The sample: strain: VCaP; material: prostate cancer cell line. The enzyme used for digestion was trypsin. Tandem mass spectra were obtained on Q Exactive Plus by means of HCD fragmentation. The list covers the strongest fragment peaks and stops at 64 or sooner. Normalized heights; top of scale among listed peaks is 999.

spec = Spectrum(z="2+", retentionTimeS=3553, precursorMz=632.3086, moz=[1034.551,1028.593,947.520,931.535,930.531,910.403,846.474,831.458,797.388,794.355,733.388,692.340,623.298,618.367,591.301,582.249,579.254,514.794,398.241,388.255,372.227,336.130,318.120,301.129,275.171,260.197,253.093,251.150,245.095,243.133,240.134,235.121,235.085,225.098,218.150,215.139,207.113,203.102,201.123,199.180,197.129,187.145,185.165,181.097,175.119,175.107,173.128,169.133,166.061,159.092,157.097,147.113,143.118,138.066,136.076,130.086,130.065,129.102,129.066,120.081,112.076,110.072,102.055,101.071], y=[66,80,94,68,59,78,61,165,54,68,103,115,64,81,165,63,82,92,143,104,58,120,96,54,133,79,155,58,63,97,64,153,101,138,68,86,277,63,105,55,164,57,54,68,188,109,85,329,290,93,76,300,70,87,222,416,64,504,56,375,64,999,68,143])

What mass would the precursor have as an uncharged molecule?
1262.603 Da, calculated as (m/z − 1.00728) × 2.

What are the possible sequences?
- (fo)-HSTLDFM(ox)LGAK 85%
- other 15%

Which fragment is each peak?
immonium H = 110.072; y1-H2O = 129.102; y1-NH3 = 130.086; immonium F = 120.081; y1 = 147.113; b1 = 166.061; internal TL-H2O = 197.129; b2 = 253.093; internal GA-CO = 101.071; a2 = 225.098; y3 = 275.171; b3-H2O = 336.130; y2-NH3 = 201.123; y4 = 388.255; y7-CH4SO = 733.388; b2-H2O = 235.085; y9-CH4SO = 947.520; a1 = 138.066; internal TL = 215.139; y2 = 218.150; y10-CH4SO = 1034.551; prec-H2O(2+) = 623.298; b5 = 582.249; y8-CH4SO = 846.474; internal TL-CO = 187.145; internal GA = 129.066; y7 = 797.388

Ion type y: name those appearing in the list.
y1, y2, y3, y4 and y7.

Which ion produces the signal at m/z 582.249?
Ion: b5. m/z: 582.249. Corresponds to the first 5 residues (HSTLD), charge 1+.

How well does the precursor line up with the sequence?
Calculated m/z 632.3055 implies an error of +4.8 ppm.